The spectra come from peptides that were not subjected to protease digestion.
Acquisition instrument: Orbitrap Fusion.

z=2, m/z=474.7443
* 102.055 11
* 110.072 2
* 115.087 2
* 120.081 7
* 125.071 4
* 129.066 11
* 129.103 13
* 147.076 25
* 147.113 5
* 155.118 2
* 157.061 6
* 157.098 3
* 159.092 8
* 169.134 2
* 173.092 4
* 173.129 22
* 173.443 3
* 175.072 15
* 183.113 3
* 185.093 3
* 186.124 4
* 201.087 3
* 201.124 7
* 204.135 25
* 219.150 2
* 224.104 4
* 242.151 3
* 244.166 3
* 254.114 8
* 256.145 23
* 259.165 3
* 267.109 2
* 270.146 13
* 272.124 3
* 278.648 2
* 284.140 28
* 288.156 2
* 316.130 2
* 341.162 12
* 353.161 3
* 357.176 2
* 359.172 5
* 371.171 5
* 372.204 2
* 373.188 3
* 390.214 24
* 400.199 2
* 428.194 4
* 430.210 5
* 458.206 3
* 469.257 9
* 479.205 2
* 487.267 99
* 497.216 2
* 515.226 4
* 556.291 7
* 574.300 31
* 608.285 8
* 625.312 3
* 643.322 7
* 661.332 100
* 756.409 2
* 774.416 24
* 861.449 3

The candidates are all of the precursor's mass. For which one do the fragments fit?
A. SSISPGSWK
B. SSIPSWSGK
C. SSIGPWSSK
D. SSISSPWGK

D.

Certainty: very high
Ion assignments:
129.103  y1-H2O
147.076  a2
147.113  y1
157.061  b2-H2O
157.098  internal SP-CO
159.092  imm. W
173.129  internal SI-CO
175.072  b2
183.113  internal SI-H2O
185.093  internal SP
186.124  y2-H2O
201.124  internal SI
204.135  y2
254.114  internal SSP-H2O
256.145  internal PW-CO
270.146  b3-H2O
272.124  internal SSP
278.648  y5-H2O++
284.140  internal PW
288.156  b3
341.162  internal PWG
353.161  internal SPW-H2O
357.176  b4-H2O
371.171  internal SPW
372.204  y3-H2O
373.188  y3-NH3
390.214  y3
428.194  internal SPWG
458.206  internal SSPW
469.257  y4-H2O
487.267  y4
556.291  y5-H2O
574.300  y5
643.322  y6-H2O
661.332  y6
756.409  y7-H2O
774.416  y7
861.449  y8